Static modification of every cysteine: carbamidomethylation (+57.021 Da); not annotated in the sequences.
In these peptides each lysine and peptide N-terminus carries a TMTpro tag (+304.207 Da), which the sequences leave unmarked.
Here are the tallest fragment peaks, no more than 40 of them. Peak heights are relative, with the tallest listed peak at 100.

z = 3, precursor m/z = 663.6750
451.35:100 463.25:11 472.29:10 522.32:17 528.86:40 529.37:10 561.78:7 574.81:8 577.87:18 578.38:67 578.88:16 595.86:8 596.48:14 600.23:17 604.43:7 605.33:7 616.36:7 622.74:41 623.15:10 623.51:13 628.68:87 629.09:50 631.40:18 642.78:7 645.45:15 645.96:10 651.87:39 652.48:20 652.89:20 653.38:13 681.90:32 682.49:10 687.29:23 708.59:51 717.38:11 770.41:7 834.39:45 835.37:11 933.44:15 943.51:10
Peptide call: IYGGTFLVFSDYM[Oxidation]R
Confidence: fairly confident, 90%
Monoisotopic mass: 1988.0038 Da
Cleavages seen: 5 of 13
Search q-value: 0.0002
From protein: Transketolase (KY5_1859, A0A291Q5W8)
Location: 453-466
Neutral mass: 1988.003 Da
Order not shown by the fragments: I1-F6, D11-R14
Fragment assignments:
600.23 y4
687.29 y5
834.39 y6
933.44 y7
943.51 b6
528.86 b7^2+
578.38 b8^2+
651.87 b9^2+
642.78 b9-H2O^2+
835.37 y6 13C

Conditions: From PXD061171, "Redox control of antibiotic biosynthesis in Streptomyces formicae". The sample was taken from Streptomyces formicae. Proteolytic enzyme: trypsin. The fragmentation method was CID, and the measurements were made on Orbitrap Eclipse. Fragments were measured at unit resolution, so match them within 0.5 m/z.